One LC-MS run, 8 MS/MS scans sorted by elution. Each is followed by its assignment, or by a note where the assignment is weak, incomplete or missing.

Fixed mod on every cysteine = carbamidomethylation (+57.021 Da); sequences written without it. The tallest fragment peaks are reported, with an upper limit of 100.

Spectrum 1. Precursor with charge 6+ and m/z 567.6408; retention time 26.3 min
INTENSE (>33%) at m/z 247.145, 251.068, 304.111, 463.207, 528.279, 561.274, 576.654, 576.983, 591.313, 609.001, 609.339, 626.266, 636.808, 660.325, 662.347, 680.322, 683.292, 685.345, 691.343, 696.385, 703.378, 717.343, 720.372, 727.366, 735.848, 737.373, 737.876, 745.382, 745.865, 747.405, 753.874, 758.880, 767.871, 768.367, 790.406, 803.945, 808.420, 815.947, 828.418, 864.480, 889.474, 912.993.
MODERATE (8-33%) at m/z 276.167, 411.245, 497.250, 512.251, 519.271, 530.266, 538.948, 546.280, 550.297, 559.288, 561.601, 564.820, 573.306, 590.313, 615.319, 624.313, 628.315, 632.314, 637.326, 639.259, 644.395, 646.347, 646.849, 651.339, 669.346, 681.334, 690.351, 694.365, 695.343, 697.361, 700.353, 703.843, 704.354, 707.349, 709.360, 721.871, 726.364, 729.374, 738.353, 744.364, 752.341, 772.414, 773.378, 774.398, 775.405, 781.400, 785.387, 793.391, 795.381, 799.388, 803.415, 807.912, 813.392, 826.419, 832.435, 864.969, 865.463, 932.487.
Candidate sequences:
  NSIVM[+15.9949]HRPPIIYHPPPEIYHRPDIVVHR picked at isotope +2 - outside chance
Peaks accounted for: 609.339 is y15+++ isotope; 815.947 is y13++; 680.322 is b6-H2O; 609.001 is y15+++; 576.983 is y14+++ isotope; 247.145 is y4-NH3++; 912.993 is y15++; 864.480 is y14++; 703.378 is b18+++; 576.654 is y14+++; 561.274 is b5; 564.820 is y9++; 590.313 is b15+++; 646.849 is y10++ isotope; 646.347 is y10++; 411.245 is y3; 803.415 is b20+++

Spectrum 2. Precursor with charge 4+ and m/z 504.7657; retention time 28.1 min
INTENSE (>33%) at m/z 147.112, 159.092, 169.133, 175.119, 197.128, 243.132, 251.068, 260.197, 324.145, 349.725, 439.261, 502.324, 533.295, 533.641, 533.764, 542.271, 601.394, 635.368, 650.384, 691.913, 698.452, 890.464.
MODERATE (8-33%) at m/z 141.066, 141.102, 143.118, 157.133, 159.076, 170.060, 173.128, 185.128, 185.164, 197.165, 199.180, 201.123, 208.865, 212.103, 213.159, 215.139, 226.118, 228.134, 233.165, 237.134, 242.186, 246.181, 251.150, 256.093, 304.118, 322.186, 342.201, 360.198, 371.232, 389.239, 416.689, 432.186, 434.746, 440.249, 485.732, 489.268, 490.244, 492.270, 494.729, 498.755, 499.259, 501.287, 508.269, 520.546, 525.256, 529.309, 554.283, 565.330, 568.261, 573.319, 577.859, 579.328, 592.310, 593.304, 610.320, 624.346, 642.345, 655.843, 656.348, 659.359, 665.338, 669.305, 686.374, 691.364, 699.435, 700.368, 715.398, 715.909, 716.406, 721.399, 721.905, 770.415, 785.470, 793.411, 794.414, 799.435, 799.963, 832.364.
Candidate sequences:
  WHKIPGYNSM[+15.9949]SPVIELK picked at isotope +1 - secure
Elemental formula: C93H143N23O25S
Peaks accounted for: 147.112 is y1; 698.452 is y6; 502.324 is y4; 260.197 is y2; 159.092 is imm W; 324.145 is b2; 533.764 is b9-NH3++; 601.394 is y5; 542.271 is b9++; 349.725 is y6++; 371.232 is y3-H2O; 565.330 is b4; 389.239 is y3; 242.186 is y2-H2O; 499.259 is b8++ isotope; 432.186 is internal PGYN; 785.470 is y7; 498.755 is b8++; 342.201 is internal VIE; 610.320 is y16+++; 490.244 is b8-NH3++; 360.198 is b6++

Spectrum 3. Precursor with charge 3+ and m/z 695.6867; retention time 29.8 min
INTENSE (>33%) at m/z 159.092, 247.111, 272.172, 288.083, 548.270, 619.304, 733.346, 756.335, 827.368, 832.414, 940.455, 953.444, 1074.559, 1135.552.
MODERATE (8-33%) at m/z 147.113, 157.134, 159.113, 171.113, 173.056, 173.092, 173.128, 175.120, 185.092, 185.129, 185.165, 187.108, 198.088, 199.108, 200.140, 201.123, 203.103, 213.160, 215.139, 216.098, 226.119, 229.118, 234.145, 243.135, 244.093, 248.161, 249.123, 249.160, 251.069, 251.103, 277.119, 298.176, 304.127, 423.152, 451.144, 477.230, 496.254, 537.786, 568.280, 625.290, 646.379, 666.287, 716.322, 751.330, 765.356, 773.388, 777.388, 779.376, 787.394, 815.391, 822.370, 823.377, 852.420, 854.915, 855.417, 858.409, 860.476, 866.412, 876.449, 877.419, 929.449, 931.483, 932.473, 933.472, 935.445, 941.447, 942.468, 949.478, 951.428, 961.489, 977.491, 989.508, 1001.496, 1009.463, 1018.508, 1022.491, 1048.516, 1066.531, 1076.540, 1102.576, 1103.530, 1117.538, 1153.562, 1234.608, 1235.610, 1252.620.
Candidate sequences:
  LAWVGHDSSISVVNAANESK picked at isotope +1 - secure
Elemental formula: C90H142N26O31
Peaks accounted for: 733.346 is y7; 832.414 is y8; 1135.552 is b11-H2O; 619.304 is y6; 953.444 is b9; 548.270 is y5; 159.092 is imm W; 147.113 is y1; 1018.508 is y10; 935.445 is b9-H2O; 1153.562 is b11; 568.280 is b11-H2O++; 941.447 is y18-H2O++; 477.230 is y4; 1066.531 is b10; 815.391 is y8-NH3; 157.134 is a2; 931.483 is y9; 779.376 is b7; 1048.516 is b10-H2O; 234.145 is y2; 866.412 is b8; 716.322 is y7-NH3; 185.129 is b2; 1235.610 is b12-H2O isotope; 1001.496 is y10-NH3; 1252.620 is b12; 1234.608 is b12-H2O; 852.420 is b17-H2O++; 173.092 is y3-H2O++

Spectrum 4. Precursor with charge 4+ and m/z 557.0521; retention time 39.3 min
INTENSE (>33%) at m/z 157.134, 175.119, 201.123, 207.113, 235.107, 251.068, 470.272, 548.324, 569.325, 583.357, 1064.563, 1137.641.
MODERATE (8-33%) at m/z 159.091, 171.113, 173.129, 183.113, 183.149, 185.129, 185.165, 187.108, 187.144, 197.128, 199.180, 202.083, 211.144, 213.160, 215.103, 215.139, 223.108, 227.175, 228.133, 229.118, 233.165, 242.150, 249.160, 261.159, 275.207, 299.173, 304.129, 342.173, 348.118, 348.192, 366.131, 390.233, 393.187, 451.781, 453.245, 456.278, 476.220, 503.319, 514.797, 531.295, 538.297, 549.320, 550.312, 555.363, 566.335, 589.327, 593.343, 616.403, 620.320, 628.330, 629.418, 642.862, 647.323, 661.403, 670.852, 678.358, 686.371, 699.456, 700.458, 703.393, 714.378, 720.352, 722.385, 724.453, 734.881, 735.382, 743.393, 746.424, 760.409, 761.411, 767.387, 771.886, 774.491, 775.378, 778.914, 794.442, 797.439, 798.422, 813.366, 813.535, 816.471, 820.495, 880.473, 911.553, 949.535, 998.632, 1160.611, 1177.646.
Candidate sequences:
  KLGGNLVDSYLDEGFLLDKK picked at isotope +1 - secure
Elemental formula: C101H162N24O32
Peaks accounted for: 583.357 is b6; 1064.563 is y9; 470.272 is b5; 771.886 is y13++; 348.118 is internal DSY-H2O; 453.245 is b5-NH3; 1177.646 is y10; 820.495 is y7; 949.535 is y8; 275.207 is y2; 555.363 is a6; 589.327 is y10++; 566.335 is b6-NH3; 366.131 is internal DSY; 390.233 is y3; 503.319 is y4; 616.403 is y5; 714.378 is y12++; 228.133 is internal LGG; 670.852 is y11++; 187.108 is y3-NH3++

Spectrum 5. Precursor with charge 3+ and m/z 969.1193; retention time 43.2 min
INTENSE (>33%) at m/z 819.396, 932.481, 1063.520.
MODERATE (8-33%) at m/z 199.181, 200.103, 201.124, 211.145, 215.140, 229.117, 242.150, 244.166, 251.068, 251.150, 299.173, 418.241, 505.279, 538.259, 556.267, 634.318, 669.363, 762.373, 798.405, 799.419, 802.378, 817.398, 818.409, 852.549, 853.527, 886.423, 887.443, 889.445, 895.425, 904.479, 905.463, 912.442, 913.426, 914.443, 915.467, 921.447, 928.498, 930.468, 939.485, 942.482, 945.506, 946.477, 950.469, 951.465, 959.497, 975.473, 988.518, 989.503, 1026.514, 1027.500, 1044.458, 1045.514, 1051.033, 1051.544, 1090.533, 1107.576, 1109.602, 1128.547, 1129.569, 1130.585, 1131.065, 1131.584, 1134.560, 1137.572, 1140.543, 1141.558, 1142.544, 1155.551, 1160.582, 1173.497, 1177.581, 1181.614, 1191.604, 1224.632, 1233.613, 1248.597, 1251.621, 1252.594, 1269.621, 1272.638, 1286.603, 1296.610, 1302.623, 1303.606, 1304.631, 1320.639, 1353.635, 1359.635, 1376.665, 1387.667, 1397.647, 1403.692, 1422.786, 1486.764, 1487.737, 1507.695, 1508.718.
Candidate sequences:
  EVAQQLEDLNQEMQNAMLGQESSGVR picked at isotope +1 - probable
Elemental formula: C117H194N36O46S2
Peaks accounted for: 819.396 is y8; 932.481 is y9; 1063.520 is y10; 1248.597 is y12; 1134.560 is y11; 201.124 is a2; 1045.514 is y10-H2O; 634.318 is y6; 1376.665 is y13; 762.373 is y7; 505.279 is y5; 913.426 is b8; 229.117 is b2; 1026.514 is b9; 1507.695 is y14; 669.363 is b6; 798.405 is b7; 1359.635 is y13-NH3; 200.103 is internal AQ; 915.467 is y9-NH3; 1140.543 is b10; 538.259 is b5-H2O; 1397.647 is b12; 556.267 is b5; 242.150 is internal QL; 802.378 is y8-NH3; 895.425 is b8-H2O; 418.241 is y4; 299.173 is internal VAQ

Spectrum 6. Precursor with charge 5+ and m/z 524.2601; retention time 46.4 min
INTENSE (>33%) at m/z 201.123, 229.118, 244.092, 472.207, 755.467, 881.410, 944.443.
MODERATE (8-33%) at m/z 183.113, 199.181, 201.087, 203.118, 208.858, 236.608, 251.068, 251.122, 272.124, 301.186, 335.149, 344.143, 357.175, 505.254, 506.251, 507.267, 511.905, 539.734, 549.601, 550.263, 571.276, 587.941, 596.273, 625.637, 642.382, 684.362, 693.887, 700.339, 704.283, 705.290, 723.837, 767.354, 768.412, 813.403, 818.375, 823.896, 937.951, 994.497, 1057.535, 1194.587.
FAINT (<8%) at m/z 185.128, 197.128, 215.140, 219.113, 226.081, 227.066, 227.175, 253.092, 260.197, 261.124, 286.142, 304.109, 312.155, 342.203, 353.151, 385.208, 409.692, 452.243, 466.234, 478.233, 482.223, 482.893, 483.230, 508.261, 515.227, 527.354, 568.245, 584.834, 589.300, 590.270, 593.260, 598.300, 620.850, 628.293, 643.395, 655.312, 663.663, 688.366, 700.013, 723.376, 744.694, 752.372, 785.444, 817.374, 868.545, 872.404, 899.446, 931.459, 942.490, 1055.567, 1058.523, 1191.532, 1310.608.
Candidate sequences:
  GVDLDQLLDLSHDHLMELVHCR picked at isotope +2 - secure
Elemental formula: C111H179N33O36S2
Peaks accounted for: 472.207 is y3; 881.410 is y14++; 944.443 is y7; 571.276 is y4; 813.403 is y6; 937.951 is y15++; 684.362 is y5; 767.354 is y12++; 625.637 is y15+++; 587.941 is y14+++; 823.896 is y13++; 511.905 is y12+++; 723.837 is y11++; 994.497 is y16++; 357.175 is internal LDQ; 1057.535 is y8; 272.124 is b3; 549.601 is y13+++; 1194.587 is y9; 236.608 is y3++; 344.143 is internal DLD; 335.149 is y2; 655.312 is y10++; 628.293 is b6; 483.230 is y11+++ isotope; 1058.523 is y17++; 342.203 is internal LLD; 482.223 is b5-H2O; 482.893 is y11+++; 872.404 is y14-H2O++; 286.142 is y4++; 385.208 is b4

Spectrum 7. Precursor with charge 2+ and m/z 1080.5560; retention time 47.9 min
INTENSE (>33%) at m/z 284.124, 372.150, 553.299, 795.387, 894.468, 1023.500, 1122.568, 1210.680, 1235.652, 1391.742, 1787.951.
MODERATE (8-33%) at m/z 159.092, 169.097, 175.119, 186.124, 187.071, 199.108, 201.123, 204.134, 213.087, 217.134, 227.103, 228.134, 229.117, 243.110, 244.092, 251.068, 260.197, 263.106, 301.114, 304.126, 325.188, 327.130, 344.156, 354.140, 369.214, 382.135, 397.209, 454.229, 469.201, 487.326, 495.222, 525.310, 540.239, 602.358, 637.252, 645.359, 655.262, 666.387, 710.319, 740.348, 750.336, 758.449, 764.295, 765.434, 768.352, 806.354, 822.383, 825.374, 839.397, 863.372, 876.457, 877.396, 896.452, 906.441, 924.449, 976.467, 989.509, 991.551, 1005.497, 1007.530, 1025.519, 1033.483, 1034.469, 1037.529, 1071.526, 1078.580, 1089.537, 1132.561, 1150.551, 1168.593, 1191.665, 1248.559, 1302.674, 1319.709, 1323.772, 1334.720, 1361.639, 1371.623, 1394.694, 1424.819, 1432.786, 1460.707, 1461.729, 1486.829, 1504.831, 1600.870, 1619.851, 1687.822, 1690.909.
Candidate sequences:
  AGGGEPADLGVIVEEYDQVLK picked at isotope +1 - secure
Elemental formula: C95H151N23O34
Peaks accounted for: 1235.652 is y10; 1391.742 is y12; 1122.568 is y9; 284.124 is internal GEP; 1023.500 is y8; 894.468 is y7; 1787.951 is y16; 553.299 is internal PADLGV; 372.150 is b5; 1504.831 is y13; 454.229 is internal PADLG; 1619.851 is y14; 768.352 is b9; 487.326 is y4; 397.209 is internal PADL; 1334.720 is y11; 344.156 is a5; 244.092 is internal DQ; 655.262 is b8; 540.239 is b7; 924.449 is b11; 243.110 is b4; 260.197 is y2; 602.358 is y5; 354.140 is b5-H2O; 169.097 is internal PA; 825.374 is b10; 637.252 is b8-H2O; 1005.497 is y8-H2O; 750.336 is b9-H2O; 1037.529 is b12; 187.071 is internal GE; 301.114 is internal GGGE; 199.108 is internal EP-CO; 228.134 is internal QV; 1486.829 is y13-H2O; 906.441 is b11-H2O; 229.117 is internal DL; 227.103 is internal EP; 896.452 is a11; 1690.909 is y15; 201.123 is internal DL-CO; 876.457 is y7-H2O; 1394.694 is b15; 469.201 is b6; 1071.526 is p-NH3++

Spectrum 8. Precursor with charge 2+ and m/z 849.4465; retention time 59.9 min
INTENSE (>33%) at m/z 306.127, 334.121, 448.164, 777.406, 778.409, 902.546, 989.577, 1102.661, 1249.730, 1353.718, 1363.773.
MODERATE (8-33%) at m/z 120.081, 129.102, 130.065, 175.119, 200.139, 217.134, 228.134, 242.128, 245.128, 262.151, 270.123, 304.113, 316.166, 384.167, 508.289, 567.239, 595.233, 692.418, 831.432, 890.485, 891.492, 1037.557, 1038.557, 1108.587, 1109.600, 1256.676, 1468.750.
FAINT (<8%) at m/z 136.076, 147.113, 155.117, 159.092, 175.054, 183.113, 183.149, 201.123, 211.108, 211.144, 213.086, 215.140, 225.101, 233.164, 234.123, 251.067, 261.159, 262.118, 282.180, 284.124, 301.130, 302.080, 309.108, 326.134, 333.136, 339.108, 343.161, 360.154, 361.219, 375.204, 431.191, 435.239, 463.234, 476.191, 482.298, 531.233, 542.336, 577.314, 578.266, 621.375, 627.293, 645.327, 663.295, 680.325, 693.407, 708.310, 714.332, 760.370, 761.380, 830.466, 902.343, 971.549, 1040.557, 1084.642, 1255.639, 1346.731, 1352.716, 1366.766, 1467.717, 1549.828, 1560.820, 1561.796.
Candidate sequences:
  M[+15.9949]WNFLSPIALFVSR picked at isotope +1 - favoured
  MW[+15.9949]NFLSPIALFVSR picked at isotope +1 - outside chance
Too few site-determining ions to place the modification firmly.
Peaks accounted for for the first candidate: 989.577 is y9; 902.546 is y8; 1102.661 is y10; 334.121 is b2; 1363.773 is y12; 306.127 is a2; 448.164 is b3; 1249.730 is y11; 595.233 is b4; 120.081 is imm F; 508.289 is y4; 175.119 is y1; 567.239 is a4; 262.151 is y2; 384.167 is b3-CH4SO; 270.123 is b2-CH4SO; 531.233 is b4-CH4SO; 621.375 is y5; 159.092 is imm W; 375.204 is internal NFL; 361.219 is y3; 183.149 is internal PI-CO; 262.118 is internal NF; 183.113 is internal LS-H2O; 201.123 is internal LS; 233.164 is internal FL-CO; 211.144 is internal PI; 301.130 is internal WN; 282.180 is internal PIA; 1084.642 is y10-H2O; 234.123 is internal NF-CO; 542.336 is internal PIALF; 261.159 is internal FL

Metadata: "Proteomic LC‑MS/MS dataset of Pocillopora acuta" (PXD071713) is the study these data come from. Organism of origin: Pocillopora acuta. Experimental condition: material: whole larvae (pool of 10); time: stage 4 settler. The enzyme used for digestion was trypsin. Setup: Q Exactive HF, HCD.